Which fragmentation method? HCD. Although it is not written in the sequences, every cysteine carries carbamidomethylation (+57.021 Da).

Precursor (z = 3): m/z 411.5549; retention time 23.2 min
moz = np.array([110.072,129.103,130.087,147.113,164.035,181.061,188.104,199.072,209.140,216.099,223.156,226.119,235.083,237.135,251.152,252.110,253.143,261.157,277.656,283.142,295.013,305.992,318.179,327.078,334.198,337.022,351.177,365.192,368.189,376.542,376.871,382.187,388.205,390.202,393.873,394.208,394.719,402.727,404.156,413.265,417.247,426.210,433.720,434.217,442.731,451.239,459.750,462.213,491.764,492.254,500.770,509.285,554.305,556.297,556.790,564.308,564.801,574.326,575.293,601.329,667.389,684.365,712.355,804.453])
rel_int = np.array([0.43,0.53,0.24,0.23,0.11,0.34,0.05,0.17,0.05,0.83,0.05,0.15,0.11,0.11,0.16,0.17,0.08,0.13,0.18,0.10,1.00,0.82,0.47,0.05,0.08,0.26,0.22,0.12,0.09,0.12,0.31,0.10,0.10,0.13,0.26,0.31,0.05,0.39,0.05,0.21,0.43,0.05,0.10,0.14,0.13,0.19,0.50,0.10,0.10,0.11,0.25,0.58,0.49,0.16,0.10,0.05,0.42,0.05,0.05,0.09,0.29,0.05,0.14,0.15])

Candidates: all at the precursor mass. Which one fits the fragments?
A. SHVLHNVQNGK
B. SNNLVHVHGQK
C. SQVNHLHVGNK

C. The b and y ions that match come to 3 for A, 4 for B and 13 for C.

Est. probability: 99%
Peaks accounted for: 110.072 (imm H) | 129.103 (y1-18) | 130.087 (y1-17) | 147.113 (y1) | 188.104 (a2) | 199.072 (b2-17) | 209.140 (int HV-28) | 216.099 (b2) | 223.156 (int HL-28) | 237.135 (int HV) | 251.152 (int HL) | 252.110 (int NH) | 261.157 (y2) | 277.656 (y5^2) | 318.179 (y3) | 334.198 (y6^2) | 351.177 (int VNH) | 365.192 (int NHL) | 402.727 (y7^2) | 417.247 (y4) | 451.239 (y8-17^2) | 459.750 (y8^2) | 500.770 (y9-17^2) | 509.285 (y9^2) | 554.305 (y5) | 564.801 (y10-17^2) | 667.389 (y6) | 804.453 (y7)